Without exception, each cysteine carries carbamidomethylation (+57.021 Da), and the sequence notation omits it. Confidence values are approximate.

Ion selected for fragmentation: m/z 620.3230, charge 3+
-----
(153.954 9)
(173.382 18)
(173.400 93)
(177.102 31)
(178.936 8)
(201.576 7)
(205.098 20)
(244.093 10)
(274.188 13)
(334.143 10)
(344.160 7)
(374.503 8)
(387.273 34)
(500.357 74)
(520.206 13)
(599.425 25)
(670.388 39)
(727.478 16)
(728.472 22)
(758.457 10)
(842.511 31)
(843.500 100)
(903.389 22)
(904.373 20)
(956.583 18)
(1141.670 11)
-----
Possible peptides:
* GFEGEPTNAIDQ[Deamidated]VILVR, confident
Formula: C82H131N21O28; Precursor error: -0.0 ppm; Intensity explained: 64%; From protein: Cytochrome bc1 complex Rieske iron-sulfur subunit (aioB, A0A0D8FXA0); Organism: Ferrimicrobium acidiphilum; Order not shown by the fragments: G1-F2, G4-E5, P6-T7, N8-A9, V16-R17
Interpreted peaks: 274.188 [y2], 387.273 [y3], 500.357 [y4], 599.425 [y5], 728.472 [y6], 843.500 [y7], 956.583 [y8], 1141.670 [y10], 670.388 [y12++], 205.098 [b2], 334.143 [b3], 520.206 [b5], 903.389 [b9], 177.102 [a2]

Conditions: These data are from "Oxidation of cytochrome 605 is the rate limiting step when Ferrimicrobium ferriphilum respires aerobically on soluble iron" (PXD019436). The sample analysed here came from Ferrimicrobium acidiphilum DSM 19497. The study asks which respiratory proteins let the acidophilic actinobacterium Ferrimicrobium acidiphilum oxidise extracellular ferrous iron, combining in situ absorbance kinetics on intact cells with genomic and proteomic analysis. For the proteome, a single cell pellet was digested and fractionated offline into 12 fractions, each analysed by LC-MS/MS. Recorded for this sample: run type: fraction series; strain: DSM 19497; material: cells; fraction: basic reverse phase fraction 08. Digestion was done with trypsin. Fragmentation: HCD; instrument: Orbitrap Fusion.